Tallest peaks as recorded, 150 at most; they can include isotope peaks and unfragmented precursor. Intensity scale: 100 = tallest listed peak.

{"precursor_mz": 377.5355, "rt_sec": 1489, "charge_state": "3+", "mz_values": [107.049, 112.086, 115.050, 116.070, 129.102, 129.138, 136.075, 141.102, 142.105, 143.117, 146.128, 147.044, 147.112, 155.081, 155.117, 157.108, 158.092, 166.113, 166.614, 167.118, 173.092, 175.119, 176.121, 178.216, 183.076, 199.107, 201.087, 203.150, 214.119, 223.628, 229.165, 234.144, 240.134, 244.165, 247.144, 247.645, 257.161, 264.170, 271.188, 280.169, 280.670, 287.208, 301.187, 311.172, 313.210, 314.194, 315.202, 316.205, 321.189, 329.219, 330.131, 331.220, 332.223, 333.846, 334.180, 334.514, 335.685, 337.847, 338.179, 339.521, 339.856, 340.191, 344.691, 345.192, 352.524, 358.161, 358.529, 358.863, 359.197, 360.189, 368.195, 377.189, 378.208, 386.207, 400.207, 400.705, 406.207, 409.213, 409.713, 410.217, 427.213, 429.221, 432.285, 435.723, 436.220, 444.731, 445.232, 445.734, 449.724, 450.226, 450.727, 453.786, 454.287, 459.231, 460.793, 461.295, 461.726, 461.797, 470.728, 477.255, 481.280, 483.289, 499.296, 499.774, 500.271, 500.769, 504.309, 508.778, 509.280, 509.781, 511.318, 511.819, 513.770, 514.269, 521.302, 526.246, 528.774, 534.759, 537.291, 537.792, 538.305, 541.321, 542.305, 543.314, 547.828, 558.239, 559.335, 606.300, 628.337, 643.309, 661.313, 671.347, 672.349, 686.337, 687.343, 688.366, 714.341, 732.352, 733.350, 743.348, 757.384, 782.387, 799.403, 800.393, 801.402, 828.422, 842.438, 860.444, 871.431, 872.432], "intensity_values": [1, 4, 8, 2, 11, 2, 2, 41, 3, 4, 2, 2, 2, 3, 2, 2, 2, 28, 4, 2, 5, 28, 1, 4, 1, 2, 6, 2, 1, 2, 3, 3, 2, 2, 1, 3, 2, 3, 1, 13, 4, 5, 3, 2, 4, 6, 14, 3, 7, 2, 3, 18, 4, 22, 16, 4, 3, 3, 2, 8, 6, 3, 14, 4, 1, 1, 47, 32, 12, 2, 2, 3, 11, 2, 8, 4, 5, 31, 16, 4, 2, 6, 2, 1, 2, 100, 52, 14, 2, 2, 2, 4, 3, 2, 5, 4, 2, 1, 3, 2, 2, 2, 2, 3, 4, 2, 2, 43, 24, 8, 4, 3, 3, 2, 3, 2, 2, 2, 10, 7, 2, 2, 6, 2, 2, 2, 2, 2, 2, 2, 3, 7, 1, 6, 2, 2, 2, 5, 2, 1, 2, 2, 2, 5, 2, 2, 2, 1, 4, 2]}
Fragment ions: 112.086 (immonium R-NH3), 157.108 (y1-H2O), 158.092 (y1-NH3), 166.113 (y2^2), 166.614 (y2^2 M+1), 167.118 (y2^2 M+2), 173.092 (int(AE-CO)), 175.119 (y1), 176.121 (y1 M+1), 183.076 (int(AE-H2O)), 201.087 (int(AE)), 223.628 (y3^2), 280.169 (y4^2), 280.670 (y4^2 M+1), 313.210 (y2-H2O), 314.194 (y2-NH3), 330.131 (int(AEE)), 331.220 (y2), 332.223 (y2 M+1), 335.685 (y5-H2O^2), 344.691 (y5^2), 345.192 (y5^2 M+1), 358.161 (int(ELD)), 400.207 (y6-H2O^2), 400.705 (y6-H2O^2 M+1), 409.213 (y6^2), 409.713 (y6^2 M+1), 410.217 (y6^2 M+2), 429.221 (y3-NH3), 435.723 (y7-H2O^2), 436.220 (y7-NH3^2), 444.731 (y7^2), 445.232 (y7^2 M+1), 445.734 (y7^2 M+2), 541.321 (y4-H2O), 542.305 (y4-NH3), 559.335 (y4), 671.347 (y5-NH3), 672.349 (y5-NH3 M+1), 688.366 (y5), 799.403 (y6-H2O), 871.431 (y7-NH3), 872.432 (y7-NH3 M+1)
Hits:
1. K(gg)AEELDRR	0.99
Mods: a diglycine remnant of ubiquitin on K1
Formula: C45H79N17O17
Monoisotopic mass: 1129.5840 Da
Share of listed intensity explained: 44%
Cleavages seen: 7 of 7
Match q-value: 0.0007
Precursor neutral mass: 1129.585 Da
Order taken from the database: none

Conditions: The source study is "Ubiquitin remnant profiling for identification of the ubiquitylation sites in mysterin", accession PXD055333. Sample source (organism): Homo sapiens. Conditions of this sample: strain: HEK293T; material: cells; genotype: mysterin RZ finger mutant (H4509A) overexpression; extract: K-ε-GG ubiquitin remnant peptide enrichment. Proteolytic enzyme: trypsin. Instrument: Orbitrap Fusion Lumos; fragmentation: HCD.